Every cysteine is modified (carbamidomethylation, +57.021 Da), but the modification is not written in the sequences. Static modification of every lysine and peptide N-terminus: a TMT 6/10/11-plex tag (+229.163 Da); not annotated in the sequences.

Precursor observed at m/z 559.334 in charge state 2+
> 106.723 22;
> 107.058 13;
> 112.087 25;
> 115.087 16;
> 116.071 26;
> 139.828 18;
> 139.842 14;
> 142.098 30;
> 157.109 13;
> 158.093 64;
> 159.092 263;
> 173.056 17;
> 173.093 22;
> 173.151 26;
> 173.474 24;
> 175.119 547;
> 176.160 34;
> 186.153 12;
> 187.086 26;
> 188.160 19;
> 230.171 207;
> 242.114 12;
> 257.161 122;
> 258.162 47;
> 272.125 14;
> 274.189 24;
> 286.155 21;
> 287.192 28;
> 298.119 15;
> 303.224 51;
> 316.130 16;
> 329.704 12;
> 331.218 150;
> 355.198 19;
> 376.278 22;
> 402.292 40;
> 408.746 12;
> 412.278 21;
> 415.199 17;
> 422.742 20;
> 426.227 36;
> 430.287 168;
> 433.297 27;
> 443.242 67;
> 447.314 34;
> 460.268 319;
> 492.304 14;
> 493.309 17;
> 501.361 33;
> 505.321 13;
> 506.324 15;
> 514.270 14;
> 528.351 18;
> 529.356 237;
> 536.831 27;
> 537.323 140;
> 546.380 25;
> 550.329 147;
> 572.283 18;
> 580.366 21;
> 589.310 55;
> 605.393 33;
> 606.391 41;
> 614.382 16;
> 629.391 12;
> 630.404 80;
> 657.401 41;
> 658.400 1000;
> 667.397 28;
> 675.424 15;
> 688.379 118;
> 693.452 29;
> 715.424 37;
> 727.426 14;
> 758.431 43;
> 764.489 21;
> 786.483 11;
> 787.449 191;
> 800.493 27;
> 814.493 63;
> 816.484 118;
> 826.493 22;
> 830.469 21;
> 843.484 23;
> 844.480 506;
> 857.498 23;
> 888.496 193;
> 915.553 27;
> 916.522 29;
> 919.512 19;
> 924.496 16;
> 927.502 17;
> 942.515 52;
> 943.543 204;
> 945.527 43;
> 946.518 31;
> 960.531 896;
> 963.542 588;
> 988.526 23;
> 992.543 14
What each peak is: 175.119 (y1), 274.189 (y2), 460.268 (y3), 589.310 (y4), 688.379 (y5), 787.449 (y6), 331.218 (b1), 430.287 (b2), 529.356 (b3), 658.400 (b4), 844.480 (b5), 943.543 (b6), 157.109 (y1-H2O), 158.093 (y1-NH3), 257.161 (y2-NH3), 443.242 (y3-NH3), 572.283 (y4-NH3), 286.155 (y4-H2O^2+), 412.278 (b2-H2O), 303.224 (a1), 402.292 (a2), 501.361 (a3), 630.404 (a4), 816.484 (a5), 915.553 (a6), 550.329 (p-H2O^2+), 298.119 (int EW-H2O), 316.130 (int EW), 415.199 (int VEW), 514.270 (int VVEW), 112.087 (imm(R-NH3)), 159.092 (imm(W)), 230.171 (whole tag)
Putative peptide: TVVEWVR - almost certain
Modified residues: only the fixed ones
Chemical formula: C49[13C]4H85N12[15N]O13
Monoisotopic mass: 1116.6494 Da
Share of listed intensity explained: 60%
Backbone bonds with an ion: 6 of 6
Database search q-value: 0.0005
Protein match: Uncharacterized protein (CHLRE_09g396800v5, A0A2K3DD56)
Neutral mass: 1116.653 Da

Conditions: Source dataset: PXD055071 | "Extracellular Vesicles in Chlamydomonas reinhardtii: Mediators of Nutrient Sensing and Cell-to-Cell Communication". Taxon: Chlamydomonas reinhardtii. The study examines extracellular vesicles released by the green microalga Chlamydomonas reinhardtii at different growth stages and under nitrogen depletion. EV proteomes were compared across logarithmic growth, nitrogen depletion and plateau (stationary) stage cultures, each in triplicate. Sample details: material: extracellular vesicles from culture medium. Peptides were produced with trypsin as the protease. Measured on Orbitrap Fusion (HCD).